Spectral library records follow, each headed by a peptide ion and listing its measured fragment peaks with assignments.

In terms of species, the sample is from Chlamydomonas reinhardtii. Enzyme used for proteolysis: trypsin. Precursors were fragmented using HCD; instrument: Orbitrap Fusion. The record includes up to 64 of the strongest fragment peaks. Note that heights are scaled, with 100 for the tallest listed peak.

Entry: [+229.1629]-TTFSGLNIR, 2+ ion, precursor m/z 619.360
<pre>
120.061=2
120.072=2
156.113=1
158.091=3 = y1-NH3
173.149=2
173.476=8
175.119=20 = y1
176.158=4
200.138=3 = LN-CO internal
228.134=2 = LN internal
230.170=17 = cleaved tag
248.181=2
271.177=5 = y2-NH3
287.190=2
288.201=4 = y2
303.224=6 = a1
324.682=2
331.218=9 = b1
353.193=2
368.192=3
385.220=4 = y3-NH3
388.242=2
402.246=2 = y3
432.267=6 = b2
551.339=2 = a3
572.351=4 = y5
579.335=4 = b3
596.845=2
597.347=20
602.334=2
604.354=2
610.354=14 = parent-H2O++
638.368=2 = a4
659.386=7 = y6
666.365=9 = b4
667.379=2
705.378=2 = b5-H2O
723.389=28 = b5
803.947=2
804.449=2
806.454=9 = y7
808.478=6 = a6
818.470=2 = b6-H2O
836.476=19 = b6
849.982=2
906.484=2
907.499=24 = y8
922.516=4 = a7
932.493=3
950.516=36 = b7
952.497=2
1008.551=19
1035.604=2 = a8
1036.571=5
1039.570=2
1044.544=2
1045.580=2 = b8-H2O
1062.567=7
1063.588=11 = b8
1065.569=4
1080.583=100
1083.320=2
1083.595=36
1108.579=2
</pre>
Match confidence: 0.99